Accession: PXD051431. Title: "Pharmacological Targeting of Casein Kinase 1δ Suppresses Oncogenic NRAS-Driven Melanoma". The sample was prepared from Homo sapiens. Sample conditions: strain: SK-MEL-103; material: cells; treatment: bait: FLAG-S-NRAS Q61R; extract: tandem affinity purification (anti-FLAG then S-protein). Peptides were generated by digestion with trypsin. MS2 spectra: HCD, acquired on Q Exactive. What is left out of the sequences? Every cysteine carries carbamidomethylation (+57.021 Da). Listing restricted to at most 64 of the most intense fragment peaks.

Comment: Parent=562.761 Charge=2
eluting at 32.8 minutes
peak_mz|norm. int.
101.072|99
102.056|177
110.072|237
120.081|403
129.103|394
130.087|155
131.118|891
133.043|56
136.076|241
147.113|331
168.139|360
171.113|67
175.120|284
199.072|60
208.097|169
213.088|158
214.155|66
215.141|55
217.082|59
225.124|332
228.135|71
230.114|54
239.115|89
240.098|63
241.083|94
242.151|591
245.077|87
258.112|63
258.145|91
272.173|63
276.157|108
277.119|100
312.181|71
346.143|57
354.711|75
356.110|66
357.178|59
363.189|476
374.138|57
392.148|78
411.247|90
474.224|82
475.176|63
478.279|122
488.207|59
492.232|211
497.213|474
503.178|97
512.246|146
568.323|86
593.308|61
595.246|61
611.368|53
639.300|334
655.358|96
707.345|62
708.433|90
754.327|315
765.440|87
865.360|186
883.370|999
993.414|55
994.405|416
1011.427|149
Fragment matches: 147.113 -> y1, 276.157 -> y2, 363.189 -> y3, 492.232 -> y4, 639.300 -> y5, 754.327 -> y6, 883.370 -> y7, 1011.427 -> y8, 242.151 -> b2, 129.103 -> y1-18, 130.087 -> y1-17, 258.145 -> y2-18, 474.224 -> y4-18, 865.360 -> y7-18, 993.414 -> y8-18, 994.405 -> y8-17, 497.213 -> y8-18(2+), 225.124 -> b2-17, 214.155 -> a2, 199.072 -> int(ES-18), 217.082 -> int(ES), 245.077 -> int(ED), 277.119 -> int(FE), 374.138 -> int(EDF-18), 392.148 -> int(EDF), 101.072 -> Q immonium, 102.056 -> E immonium, 120.081 -> F immonium
Likeliest peptide: LQEDFESEK (99%)
Mods: none; Calculated monoisotopic mass: 1123.5033 Da; Bonds covered: 8 of 8; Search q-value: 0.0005; Source protein: Myosin-10 (MYH10, P35580); Position in protein: 1123-1131; Organism: Homo sapiens; Neutral mass: 1123.507 Da; Peptide ends: one end was not made by the enzyme; Order not fixed by the main ion series: none